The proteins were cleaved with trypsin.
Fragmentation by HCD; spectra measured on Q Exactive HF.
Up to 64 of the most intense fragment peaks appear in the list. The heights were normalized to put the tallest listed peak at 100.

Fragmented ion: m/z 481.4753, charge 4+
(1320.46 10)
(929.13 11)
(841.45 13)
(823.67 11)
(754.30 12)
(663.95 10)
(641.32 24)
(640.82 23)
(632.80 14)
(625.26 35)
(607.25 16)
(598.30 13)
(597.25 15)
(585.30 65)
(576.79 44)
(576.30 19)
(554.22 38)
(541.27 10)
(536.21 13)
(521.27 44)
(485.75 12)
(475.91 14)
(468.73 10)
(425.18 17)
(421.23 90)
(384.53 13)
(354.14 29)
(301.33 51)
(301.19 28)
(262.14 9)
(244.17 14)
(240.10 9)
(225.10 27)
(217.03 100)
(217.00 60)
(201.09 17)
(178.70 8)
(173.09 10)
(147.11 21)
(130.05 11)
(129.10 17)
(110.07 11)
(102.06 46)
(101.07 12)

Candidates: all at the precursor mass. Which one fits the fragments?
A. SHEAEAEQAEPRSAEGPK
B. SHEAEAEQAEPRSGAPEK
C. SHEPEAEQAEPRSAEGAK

SHEAEAEQAEPRSAEGPK, option A.

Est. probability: 99%
Fragment annotation:
mz,ion
101.07,imm Q
102.06,imm E
110.07,imm H
129.10,y1-18
147.11,y1
173.09,internal EA-28
201.09,internal EA
225.10,b2
244.17,y2
301.19,y3
354.14,b3
421.23,y8^2
425.18,b4
485.75,y9^2
521.27,y10^2
536.21,b5-18
554.22,b5
576.30,y11-18^2
576.79,y11-17^2
585.30,y11^2
598.30,internal PRSAEG
607.25,b6-18
625.26,b6
640.82,y12-18^2
641.32,y12-18^2 M+1
754.30,b7
841.45,y8